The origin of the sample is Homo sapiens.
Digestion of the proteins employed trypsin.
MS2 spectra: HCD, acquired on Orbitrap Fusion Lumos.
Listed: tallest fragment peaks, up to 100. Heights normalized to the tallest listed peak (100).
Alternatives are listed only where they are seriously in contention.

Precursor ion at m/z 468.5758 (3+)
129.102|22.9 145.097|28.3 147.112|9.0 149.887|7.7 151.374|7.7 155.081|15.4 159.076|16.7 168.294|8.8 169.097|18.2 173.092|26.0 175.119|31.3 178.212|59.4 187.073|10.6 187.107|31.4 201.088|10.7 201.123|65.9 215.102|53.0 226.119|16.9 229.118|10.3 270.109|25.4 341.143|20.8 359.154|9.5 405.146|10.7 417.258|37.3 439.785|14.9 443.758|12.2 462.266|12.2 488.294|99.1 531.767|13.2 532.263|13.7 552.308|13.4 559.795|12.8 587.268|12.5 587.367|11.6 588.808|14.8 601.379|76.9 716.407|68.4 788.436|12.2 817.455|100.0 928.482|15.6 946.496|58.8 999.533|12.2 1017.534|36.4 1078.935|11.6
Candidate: VDATAETDLAK[+114.0429]R
Confidence: 99%
Mods: a diglycine remnant of ubiquitin on K11 | Elemental formula: C57H98N18O23 | Theoretical neutral mass: 1402.7052 Da | Precursor mass error: +0.2 ppm | Matched intensity: 70% | Bonds covered: 10 of 11 | Organism: Homo sapiens | Neutral mass: 1402.706 Da
Interpreted peaks:
- internal-AT-CO, 145.097
- internal-AT-H2O, 155.081
- internal-DA-CO, 159.076
- internal-AT, 173.092
- y1, 175.119
- internal-DA, 187.073
- a2, 187.107
- internal-AE, 201.088
- internal-DL-CO, 201.123
- b2, 215.102
- internal-DL, 229.118
- internal-DATA, 359.154
- y2, 417.258
- y3, 488.294
- y9++, 559.795
- b6, 587.268
- y4, 601.379
- y5, 716.407
- y6, 817.455
- y7-H2O, 928.482
- y7, 946.496
- y8, 1017.534